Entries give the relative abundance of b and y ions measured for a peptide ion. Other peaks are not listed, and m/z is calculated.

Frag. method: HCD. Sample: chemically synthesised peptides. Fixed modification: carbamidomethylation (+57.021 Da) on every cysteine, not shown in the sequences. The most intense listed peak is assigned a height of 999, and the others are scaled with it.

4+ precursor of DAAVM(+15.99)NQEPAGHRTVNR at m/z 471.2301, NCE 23
187.071;170 [b_2]
258.108;110 [b_3]
336.521;120 [y_9^3]
357.177;40 [b_4]
420.233;30 [y_7^2]
455.752;30 [y_8^2]
460.236;20 [y_12^3]
504.278;999 [y_9^2]
509.248;220 [y_13^3]
542.271;150 [y_14^3]
565.950;220 [y_15^3]
568.800;180 [y_10^2]
618.255;20 [b_6]
632.829;40 [y_11^2]
689.850;110 [y_12^2]
746.314;40 [b_7]
763.368;40 [y_13^2]

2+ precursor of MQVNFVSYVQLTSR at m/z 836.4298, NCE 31
175.119;80 [y_1]
260.106;779 [b_2]
262.151;60 [y_2]
359.175;170 [b_3]
363.199;90 [y_3]
473.218;80 [b_4]
476.283;100 [y_4]
604.341;120 [y_5]
620.286;120 [b_5]
703.410;160 [y_6]
719.354;20 [b_6]
866.473;180 [y_7]
953.505;999 [y_8]
1052.573;719 [y_9]
1199.642;380 [y_10]
1313.685;579 [y_11]
1412.753;370 [y_12]

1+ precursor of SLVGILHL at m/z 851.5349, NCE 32
201.123;110 [b_2]
269.161;999 [y_2]
300.192;50 [b_3]
357.213;360 [b_4]
382.245;380 [y_3]
470.297;240 [b_5]
495.329;50 [y_4]
552.350;210 [y_5]
583.381;60 [b_6]
651.419;90 [y_6]
720.440;250 [b_7]

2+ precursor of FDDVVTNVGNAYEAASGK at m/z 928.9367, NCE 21
204.134;71 [y_2]
291.166;196 [y_3]
362.203;107 [y_4]
378.130;214 [b_3]
433.241;107 [y_5]
477.198;375 [b_4]
562.283;107 [y_6]
576.266;339 [b_5]
641.307;18 [y_13^2]
677.314;125 [b_6]
690.841;36 [y_14^2]
725.346;107 [y_7]
740.376;18 [y_15^2]
791.357;107 [b_7]
796.384;71 [y_8]
797.889;18 [y_16^2]
855.402;71 [y_17^2]
890.425;321 [b_8]
910.427;125 [y_9]
947.447;36 [b_9]
967.448;999 [y_10]
1066.516;196 [y_11]
1132.527;36 [b_11]
1180.559;232 [y_12]
1281.607;535 [y_13]
1380.675;214 [y_14]
1424.633;18 [b_13]
1566.707;36 [b_15]

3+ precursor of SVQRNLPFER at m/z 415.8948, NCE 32
175.119;230 [y_1]
187.108;90 [b_2]
226.119;20 [y_3^2]
274.645;140 [y_4^2]
293.159;30 [b_5^2]
304.162;60 [y_2]
349.701;10 [b_6^2]
451.230;280 [y_3]
466.259;50 [y_7^2]
471.267;110 [b_4]
530.288;609 [y_8^2]
548.283;999 [y_4]
579.823;60 [y_9^2]
585.310;480 [b_5]
661.367;30 [y_5]
698.394;60 [b_6]
775.410;40 [y_6]

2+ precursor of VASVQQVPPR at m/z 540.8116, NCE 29
171.113;200 [b_2]
175.119;140 [y_1]
258.145;130 [b_3]
272.172;70 [y_2]
357.213;20 [b_4]
362.709;50 [y_6^2]
369.224;999 [y_3]
412.243;20 [y_7^2]
468.293;210 [y_4]
485.272;20 [b_5]
491.277;10 [y_9^2]
596.352;340 [y_5]
613.330;70 [b_6]
712.399;40 [b_7]
724.410;519 [y_6]
823.478;120 [y_7]
910.510;370 [y_8]
981.548;90 [y_9]

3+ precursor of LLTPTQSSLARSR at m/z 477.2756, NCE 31
175.119;30 [y_1]
227.175;230 [b_2]
262.151;10 [y_2]
328.223;50 [b_3]
388.722;40 [y_7^2]
452.752;80 [y_8^2]
503.275;220 [y_9^2]
551.802;999 [y_10^2]
602.326;899 [y_11^2]
658.868;160 [y_12^2]
776.437;20 [y_7]

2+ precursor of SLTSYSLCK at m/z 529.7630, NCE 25
147.113;30 [y_1]
201.123;360 [b_2]
302.171;90 [b_3]
307.143;50 [y_2]
420.228;30 [y_3]
429.705;130 [y_7^2]
486.247;10 [y_8^2]
507.260;120 [y_4]
670.323;180 [y_5]
757.355;310 [y_6]
858.403;999 [y_7]

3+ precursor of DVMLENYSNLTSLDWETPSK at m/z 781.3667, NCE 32
147.113;310 [y_1]
215.103;999 [b_2]
331.198;509 [y_3]
346.143;509 [b_3]
432.245;320 [y_4]
459.227;140 [b_4]
561.288;150 [y_5]
747.367;240 [y_6]
862.394;549 [y_7]
865.376;120 [b_7]
975.478;280 [y_8]
1062.510;549 [y_9]
1163.558;569 [y_10]
1390.685;130 [y_12]
1477.717;180 [y_13]

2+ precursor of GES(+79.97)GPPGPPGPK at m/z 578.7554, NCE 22
147.113;150 [y_1]
187.071;350 [b_2]
244.166;220 [y_2]
301.187;110 [y_3]
354.070;330 [b_3]
373.713;470 [y_8^2]
398.240;150 [y_4]
411.091;180 [b_4]
485.723;370 [y_10^2]
495.293;410 [y_5]
550.245;250 [y_11^2]
552.314;559 [y_6]
649.367;749 [y_7]
746.420;999 [y_8]
803.441;569 [y_9]
913.345;90 [b_10]
970.439;240 [y_10]

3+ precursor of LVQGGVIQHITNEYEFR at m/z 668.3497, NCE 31
175.119;224 [y_1]
213.160;611 [b_2]
322.187;432 [y_2]
341.218;164 [b_3]
398.240;15 [b_4]
451.230;134 [y_3]
455.261;89 [b_5]
554.330;15 [b_6]
604.788;373 [y_9^2]
614.293;298 [y_4]
668.818;179 [y_10^2]
725.360;283 [y_11^2]
743.336;134 [y_5]
774.894;45 [y_12^2]
803.405;194 [y_13^2]
831.915;969 [y_14^2]
857.379;268 [y_6]
895.945;328 [y_15^2]
945.479;149 [y_16^2]
958.427;999 [y_7]
1071.510;522 [y_8]
1146.663;30 [b_11]
1208.569;567 [y_9]
1336.628;253 [y_10]
1449.712;75 [y_11]

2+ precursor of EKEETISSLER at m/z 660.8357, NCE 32
175.119;270 [y_1]
258.145;130 [b_2]
304.162;60 [y_2]
387.187;250 [b_3]
417.246;60 [y_3]
504.278;190 [y_4]
516.230;70 [b_4]
591.310;819 [y_5]
596.314;220 [y_10^2]
617.278;30 [b_5]
704.394;500 [y_6]
730.362;30 [b_6]
805.441;689 [y_7]
934.484;639 [y_8]
1017.510;20 [b_9]
1063.527;999 [y_9]

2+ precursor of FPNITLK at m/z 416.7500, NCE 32
147.113;290 [y_1]
245.128;70 [b_2]
260.197;170 [y_2]
343.216;999 [y_6^2]
359.171;40 [b_3]
361.245;360 [y_3]
472.255;20 [b_4]
474.329;250 [y_4]
573.303;20 [b_5]
588.372;679 [y_5]
685.424;809 [y_6]

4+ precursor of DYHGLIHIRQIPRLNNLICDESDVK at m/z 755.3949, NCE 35
147.113;999 [y_1]
246.181;889 [y_2]
279.098;40 [b_2]
361.208;90 [y_3]
416.156;410 [b_3]
448.240;140 [y_4]
473.178;130 [b_4]
577.283;160 [y_5]
586.262;60 [b_5]
647.690;40 [b_16^3]
685.385;120 [b_17^3]
699.346;60 [b_6]
722.396;260 [b_12^2]
723.080;100 [b_18^3]
728.392;40 [y_18^3]
811.773;100 [y_20^3]
814.766;120 [b_20^3]
849.467;110 [y_21^3]
852.340;110 [y_7]
868.474;879 [y_22^3]
914.161;230 [y_23^3]
925.133;110 [b_23^3]
971.032;80 [b_16^2]
1027.574;140 [b_17^2]
1084.116;90 [b_18^2]
1221.645;50 [b_20^2]
1387.196;50 [b_23^2]